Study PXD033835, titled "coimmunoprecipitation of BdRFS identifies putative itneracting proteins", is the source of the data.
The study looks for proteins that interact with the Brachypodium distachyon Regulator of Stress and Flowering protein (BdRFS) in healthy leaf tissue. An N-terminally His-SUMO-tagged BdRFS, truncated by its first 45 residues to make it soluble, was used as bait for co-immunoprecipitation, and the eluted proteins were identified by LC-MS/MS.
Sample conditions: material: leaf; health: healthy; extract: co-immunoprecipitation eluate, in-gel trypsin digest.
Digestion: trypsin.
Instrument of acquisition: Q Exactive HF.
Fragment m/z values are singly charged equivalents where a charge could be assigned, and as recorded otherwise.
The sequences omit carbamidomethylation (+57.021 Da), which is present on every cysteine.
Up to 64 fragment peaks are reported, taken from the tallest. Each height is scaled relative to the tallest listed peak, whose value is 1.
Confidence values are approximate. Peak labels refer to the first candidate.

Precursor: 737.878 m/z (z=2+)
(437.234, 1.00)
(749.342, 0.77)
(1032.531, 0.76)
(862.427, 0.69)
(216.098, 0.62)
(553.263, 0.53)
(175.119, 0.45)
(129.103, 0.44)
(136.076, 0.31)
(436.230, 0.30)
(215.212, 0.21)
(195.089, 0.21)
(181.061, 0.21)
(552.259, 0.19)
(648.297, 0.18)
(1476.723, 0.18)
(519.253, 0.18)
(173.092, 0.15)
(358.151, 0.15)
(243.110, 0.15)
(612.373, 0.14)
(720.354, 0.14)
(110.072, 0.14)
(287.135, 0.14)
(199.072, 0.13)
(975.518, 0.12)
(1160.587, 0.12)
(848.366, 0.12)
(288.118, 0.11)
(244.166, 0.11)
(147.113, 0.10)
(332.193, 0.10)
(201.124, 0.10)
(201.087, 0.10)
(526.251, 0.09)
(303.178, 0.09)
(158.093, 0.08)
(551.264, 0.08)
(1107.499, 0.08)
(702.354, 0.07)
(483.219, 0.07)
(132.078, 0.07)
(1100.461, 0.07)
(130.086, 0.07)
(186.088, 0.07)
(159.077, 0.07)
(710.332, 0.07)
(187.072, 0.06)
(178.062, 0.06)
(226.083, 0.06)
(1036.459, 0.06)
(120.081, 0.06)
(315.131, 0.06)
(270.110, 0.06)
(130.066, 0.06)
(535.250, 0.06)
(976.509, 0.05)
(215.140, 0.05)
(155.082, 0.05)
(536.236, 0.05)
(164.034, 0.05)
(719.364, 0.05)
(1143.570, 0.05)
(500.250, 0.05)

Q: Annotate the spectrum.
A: 158.093 [y1-NH3] | 175.119 [y1] | 201.124 [b2] | 303.178 [y3] | 483.219 [b5-NH3] | 500.250 [b5] | 519.253 [y5] | 648.297 [y6] | 749.342 [y7] | 862.427 [y8] | 975.518 [y9] | 1032.531 [y10] | 1143.570 [y11-NH3] | 1160.587 [y11]

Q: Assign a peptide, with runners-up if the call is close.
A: {"LSNQGLITESEGAR": "99%"}

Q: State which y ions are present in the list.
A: y1, y3, y5, y6, y7, y8, y9, y10 and y11.

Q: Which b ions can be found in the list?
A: b2 and b5.

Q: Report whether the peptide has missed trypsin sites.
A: Missed cleavages: none.

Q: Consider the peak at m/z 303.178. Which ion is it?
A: At m/z 303.178 the ion is y3, which denotes the last 3 residues (GAR), charge 1+.